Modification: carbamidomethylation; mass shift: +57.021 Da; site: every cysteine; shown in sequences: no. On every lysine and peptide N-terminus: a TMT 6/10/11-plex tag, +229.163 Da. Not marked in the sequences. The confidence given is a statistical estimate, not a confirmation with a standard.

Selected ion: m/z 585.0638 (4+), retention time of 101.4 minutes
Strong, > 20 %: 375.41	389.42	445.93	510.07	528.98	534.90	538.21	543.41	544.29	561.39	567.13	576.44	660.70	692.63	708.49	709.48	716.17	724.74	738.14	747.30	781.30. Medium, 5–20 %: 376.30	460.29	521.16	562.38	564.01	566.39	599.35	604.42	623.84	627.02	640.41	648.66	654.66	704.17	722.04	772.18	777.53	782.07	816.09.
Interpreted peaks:
460.29  y4
561.39  y5 +T
708.49  y6 +F
724.74  y12^2
781.30  y13^2 +L
599.35  y15^3 +PH
543.41  b3 +EAL
640.41  b4 +P
777.53  b5 +H
389.42  b5^2
445.93  b6^2 +L
510.07  b7^2 +Q
566.39  b8^2 +I
562.38  y5+i
709.48  y6+i
First choice: EALPHLQINCSHFTTIAR
Confidence: high
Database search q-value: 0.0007
Protein's organism: Homo sapiens
Stretches of unproven order: E1-L3, N9-H12, T15-R18

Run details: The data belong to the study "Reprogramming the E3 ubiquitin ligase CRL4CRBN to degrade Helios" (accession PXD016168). Sample origin: Homo sapiens. Sample conditions: run type: fraction series; strain: Jurkat; material: cells; health: T-cell acute lymphoblastic leukemia cell line; time: 4 hours; tmt channels: vehicle (DMSO) x3, ALV1 1 µM, ALV2 1 µM; fraction: 17. Digestion was done with trypsin. Measured on Orbitrap Fusion Lumos (CID). Low-resolution MS/MS; allow 0.5 m/z on fragment masses.